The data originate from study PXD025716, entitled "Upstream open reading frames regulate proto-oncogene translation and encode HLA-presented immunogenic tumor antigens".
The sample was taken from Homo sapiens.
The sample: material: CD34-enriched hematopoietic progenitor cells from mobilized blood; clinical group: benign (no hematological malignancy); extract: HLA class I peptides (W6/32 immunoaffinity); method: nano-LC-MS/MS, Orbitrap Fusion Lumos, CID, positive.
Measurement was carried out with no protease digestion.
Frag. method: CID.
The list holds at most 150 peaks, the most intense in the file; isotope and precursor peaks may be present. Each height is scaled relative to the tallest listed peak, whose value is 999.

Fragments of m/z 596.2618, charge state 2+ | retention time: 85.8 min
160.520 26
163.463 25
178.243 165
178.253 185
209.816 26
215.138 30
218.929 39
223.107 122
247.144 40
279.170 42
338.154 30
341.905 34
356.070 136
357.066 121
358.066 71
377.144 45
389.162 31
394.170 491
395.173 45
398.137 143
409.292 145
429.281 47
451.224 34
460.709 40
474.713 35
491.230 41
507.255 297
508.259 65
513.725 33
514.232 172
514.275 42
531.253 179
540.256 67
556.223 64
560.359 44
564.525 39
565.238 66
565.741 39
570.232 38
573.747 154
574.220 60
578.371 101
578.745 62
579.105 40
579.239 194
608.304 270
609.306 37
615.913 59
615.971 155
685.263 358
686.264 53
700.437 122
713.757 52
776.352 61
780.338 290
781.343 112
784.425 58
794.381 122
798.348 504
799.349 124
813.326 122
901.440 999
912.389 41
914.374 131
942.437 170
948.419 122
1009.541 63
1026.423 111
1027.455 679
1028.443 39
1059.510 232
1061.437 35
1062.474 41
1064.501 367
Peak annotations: 394.170 (y3+ +NNF), 507.255 (y4+ +I), 608.304 (y5+ +T), 794.381 (y6+ +W), 398.137 (b3+ +SYM[Oxidation]), 685.263 (b5+ +WT), 798.348 (b6+ +I), 912.389 (b7+ +N), 1026.423 (b8+ +N), 377.144 (y3-NH3+), 780.338 (b6-H2O+), 223.107 (a2+), 395.173 (y3+ 13C), 508.259 (y4+ 13C), 609.306 (y5+ 13C), 686.264 (b5+ 13C), 781.343 (b6-H2O+ 13C), 799.349 (b6+ 13C)
Candidate: SYM[Oxidation]WTINNF (prob. 99%)
Elemental formula: C55H74N12O16S
Error: +2.0 ppm
Share of listed intensity explained: 34%
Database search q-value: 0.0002
Residues whose order the peaks leave open: S1-M3